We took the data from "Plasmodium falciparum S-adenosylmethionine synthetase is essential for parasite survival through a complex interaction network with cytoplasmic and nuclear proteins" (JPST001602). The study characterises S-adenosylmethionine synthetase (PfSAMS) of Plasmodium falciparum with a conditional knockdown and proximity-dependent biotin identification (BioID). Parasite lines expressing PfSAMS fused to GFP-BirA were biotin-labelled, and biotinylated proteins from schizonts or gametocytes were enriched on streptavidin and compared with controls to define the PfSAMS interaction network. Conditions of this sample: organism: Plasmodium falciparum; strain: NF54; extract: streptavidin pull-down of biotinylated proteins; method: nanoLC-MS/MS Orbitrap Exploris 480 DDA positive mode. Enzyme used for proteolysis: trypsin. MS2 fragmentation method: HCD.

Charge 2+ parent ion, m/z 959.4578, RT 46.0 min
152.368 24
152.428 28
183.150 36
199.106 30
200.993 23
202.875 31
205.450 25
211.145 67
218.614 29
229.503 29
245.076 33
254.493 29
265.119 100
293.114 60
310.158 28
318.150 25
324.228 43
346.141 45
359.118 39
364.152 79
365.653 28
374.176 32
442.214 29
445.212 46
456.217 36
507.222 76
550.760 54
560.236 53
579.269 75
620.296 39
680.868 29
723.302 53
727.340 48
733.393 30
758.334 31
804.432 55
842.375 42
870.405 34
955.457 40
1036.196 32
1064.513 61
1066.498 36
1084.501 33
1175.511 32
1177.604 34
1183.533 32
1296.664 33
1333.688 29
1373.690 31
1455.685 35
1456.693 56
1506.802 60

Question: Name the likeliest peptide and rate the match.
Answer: EYAVDYLEMALINMDK
Confidence in the match: very strong

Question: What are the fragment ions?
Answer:
  507.222 y4
  733.393 y6
  804.432 y7
  1064.513 y9
  1177.604 y10
  1455.685 y12
  293.114 b2
  364.152 b3
  346.141 b3-H2O
  445.212 b4-H2O
  560.236 b5-H2O
  723.302 b6-H2O
  265.119 a2
  374.176 internal LEM
  1456.693 y12+i

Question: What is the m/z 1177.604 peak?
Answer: The m/z 1177.604 peak is y10, meaning the last 10 residues (LEMALINMDK), charge 1+.

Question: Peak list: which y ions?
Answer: y4, y6, y7, y9, y10 and y12.